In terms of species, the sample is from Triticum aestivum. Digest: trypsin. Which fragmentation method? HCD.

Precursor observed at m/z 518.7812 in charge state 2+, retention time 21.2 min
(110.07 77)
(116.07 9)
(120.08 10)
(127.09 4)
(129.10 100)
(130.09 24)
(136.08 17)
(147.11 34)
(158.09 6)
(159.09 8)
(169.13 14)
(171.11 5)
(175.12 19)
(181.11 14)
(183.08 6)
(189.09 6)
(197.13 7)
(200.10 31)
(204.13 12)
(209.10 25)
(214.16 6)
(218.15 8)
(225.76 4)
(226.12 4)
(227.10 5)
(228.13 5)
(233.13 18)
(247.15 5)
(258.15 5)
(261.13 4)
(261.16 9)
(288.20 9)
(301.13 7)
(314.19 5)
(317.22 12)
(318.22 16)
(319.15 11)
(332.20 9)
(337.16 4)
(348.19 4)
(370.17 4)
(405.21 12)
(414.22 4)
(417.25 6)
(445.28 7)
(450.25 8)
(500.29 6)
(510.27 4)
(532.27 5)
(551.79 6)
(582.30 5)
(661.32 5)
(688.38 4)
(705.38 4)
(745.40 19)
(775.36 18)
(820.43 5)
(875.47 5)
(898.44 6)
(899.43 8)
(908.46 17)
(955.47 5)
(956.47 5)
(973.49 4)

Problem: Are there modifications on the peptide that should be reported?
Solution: The answer is no.

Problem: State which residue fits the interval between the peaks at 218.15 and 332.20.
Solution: The residue mass of asparagine (N) is 114.04, which matches the gap of 114.05.

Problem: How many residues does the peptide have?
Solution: The peptide has 9 residues.

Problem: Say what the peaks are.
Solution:
129.10  y1-H2O
130.09  y1-NH3
136.08  immonium Y
147.11  y1
159.09  immonium W
218.15  y2
301.13  internal GGW
332.20  y3
414.22  internal WLN
445.28  y4
510.27  precursor-NH3 2+
688.38  y6
705.38  b6
745.40  y7
908.46  y8

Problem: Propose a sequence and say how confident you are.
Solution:
1. KYGGWLNAK (99%)

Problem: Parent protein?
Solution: 4-hydroxy-7-methoxy-3-oxo-3,4-dihydro-2H-1,4-benzoxazin-2-yl glucosidebeta-D-glucosidase (CFC21_053482, A0A9R1K809), residues 178 to 186 (shared; other genes: 4).